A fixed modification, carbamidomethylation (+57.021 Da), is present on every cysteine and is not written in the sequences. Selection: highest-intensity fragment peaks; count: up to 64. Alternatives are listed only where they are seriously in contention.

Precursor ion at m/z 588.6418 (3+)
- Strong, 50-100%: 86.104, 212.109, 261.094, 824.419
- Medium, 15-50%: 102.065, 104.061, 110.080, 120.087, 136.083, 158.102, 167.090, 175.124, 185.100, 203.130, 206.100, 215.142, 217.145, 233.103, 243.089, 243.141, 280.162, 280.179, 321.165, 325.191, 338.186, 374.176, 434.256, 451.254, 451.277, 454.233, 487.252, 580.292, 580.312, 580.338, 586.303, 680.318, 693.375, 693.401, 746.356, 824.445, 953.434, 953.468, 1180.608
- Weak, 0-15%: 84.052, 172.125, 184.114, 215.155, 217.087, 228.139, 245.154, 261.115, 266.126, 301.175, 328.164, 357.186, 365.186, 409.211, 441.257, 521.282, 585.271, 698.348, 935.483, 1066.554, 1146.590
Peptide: EMLIPNLEMLELYR - high
Calculated monoisotopic mass: 1762.8998 Da | Matched intensity: 38% | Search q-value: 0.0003 | Measured neutral mass: 1762.904 Da | Residues whose order the peaks leave open: E1-M2
Matched peaks: 175.124 -> y1, 338.186 -> y2, 451.277 -> y3, 580.312 -> y4, 693.401 -> y5, 824.445 -> y6, 953.468 -> y7, 1066.554 -> y8, 1180.608 -> y9, 261.094 -> b2, 374.176 -> b3, 487.252 -> b4, 698.348 -> b6, 321.165 -> y2-17, 434.256 -> y3-17, 935.483 -> y7-18, 243.089 -> b2-18, 680.318 -> b6-18, 233.103 -> a2, 325.191 -> int IPN, 454.233 -> int PNLE, 585.271 -> int PNLEM

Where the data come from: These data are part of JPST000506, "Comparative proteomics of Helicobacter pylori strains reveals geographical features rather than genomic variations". Sample details: organism: Helicobacter pylori. Proteolysis: trypsin.